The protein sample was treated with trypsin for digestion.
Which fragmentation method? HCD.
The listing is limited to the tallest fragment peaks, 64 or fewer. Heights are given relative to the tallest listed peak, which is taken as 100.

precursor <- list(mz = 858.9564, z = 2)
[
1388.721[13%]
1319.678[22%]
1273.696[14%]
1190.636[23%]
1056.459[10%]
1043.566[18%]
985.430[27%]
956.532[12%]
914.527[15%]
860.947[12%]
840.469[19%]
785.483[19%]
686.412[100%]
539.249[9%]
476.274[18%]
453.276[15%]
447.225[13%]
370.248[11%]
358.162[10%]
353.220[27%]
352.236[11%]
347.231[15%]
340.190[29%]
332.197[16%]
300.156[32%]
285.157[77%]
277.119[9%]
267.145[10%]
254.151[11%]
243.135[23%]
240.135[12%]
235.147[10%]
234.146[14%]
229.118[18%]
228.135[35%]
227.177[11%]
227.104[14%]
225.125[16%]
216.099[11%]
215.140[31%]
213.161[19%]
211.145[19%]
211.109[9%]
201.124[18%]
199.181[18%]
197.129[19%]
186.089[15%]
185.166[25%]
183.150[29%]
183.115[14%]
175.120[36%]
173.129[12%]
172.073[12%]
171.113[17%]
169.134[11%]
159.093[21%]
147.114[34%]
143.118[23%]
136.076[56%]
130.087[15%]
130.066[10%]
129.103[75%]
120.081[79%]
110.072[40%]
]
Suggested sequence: LNGIEFEEVPIELSK
Match probability: 99%
Elemental formula: C78H125N17O26
Theoretical neutral mass: 1715.8982 Da
Backbone bonds with an ion: 12 of 14
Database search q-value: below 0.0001
Residues the ladder does not order: L1-N2, P10-I11
Peak labels:
[
1388.721[13%] = ?
1319.678[22%] = y11
1273.696[14%] = ?
1190.636[23%] = y10
1056.459[10%] = ?
1043.566[18%] = y9
985.430[27%] = ?
956.532[12%] = ?
914.527[15%] = y8
860.947[12%] = ?
840.469[19%] = ?
785.483[19%] = y7
686.412[100%] = y6
539.249[9%] = ?
476.274[18%] = y4
453.276[15%] = internal-PIEL
447.225[13%] = internal-GIEF
370.248[11%] = ?
358.162[10%] = internal-EEV
353.220[27%] = ?
352.236[11%] = ?
347.231[15%] = y3
340.190[29%] = internal-PIE
332.197[16%] = ?
300.156[32%] = internal-GIE
285.157[77%] = b3
277.119[9%] = ?
267.145[10%] = b3-H2O
254.151[11%] = ?
243.135[23%] = ?
240.135[12%] = ?
235.147[10%] = ?
234.146[14%] = y2
229.118[18%] = ?
228.135[35%] = b2
227.177[11%] = ?
227.104[14%] = ?
225.125[16%] = ?
216.099[11%] = ?
215.140[31%] = ?
213.161[19%] = ?
211.145[19%] = ?
211.109[9%] = b2-NH3
201.124[18%] = ?
199.181[18%] = ?
197.129[19%] = ?
186.089[15%] = ?
185.166[25%] = ?
183.150[29%] = ?
183.115[14%] = ?
175.120[36%] = ?
173.129[12%] = ?
172.073[12%] = ?
171.113[17%] = ?
169.134[11%] = ?
159.093[21%] = ?
147.114[34%] = y1
143.118[23%] = ?
136.076[56%] = ?
130.087[15%] = y1-NH3
130.066[10%] = ?
129.103[75%] = y1-H2O
120.081[79%] = immonium F
110.072[40%] = ?
]